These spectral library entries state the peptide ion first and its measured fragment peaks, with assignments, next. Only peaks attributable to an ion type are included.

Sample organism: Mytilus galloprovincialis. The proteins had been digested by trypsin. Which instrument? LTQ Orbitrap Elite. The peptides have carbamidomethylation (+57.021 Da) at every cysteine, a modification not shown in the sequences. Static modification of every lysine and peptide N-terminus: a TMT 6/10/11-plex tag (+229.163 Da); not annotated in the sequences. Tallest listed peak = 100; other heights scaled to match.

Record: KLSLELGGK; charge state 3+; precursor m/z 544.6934
102.055	6	Imm-E
230.170	100	tag ion
376.275	49	y1
433.297	7	y2
490.317	65	y3
514.317	18	y8-18^2
587.427	12	b1
603.402	60	y4
732.444	32	y5
787.542	9	b3
845.527	14	y6
900.626	5	b4
914.542	5	y7-18
932.562	22	y7
1001.676	7	a5
1029.668	35	b5
1045.645	19	y8
1142.750	8	b6
Conf.: confident, 99%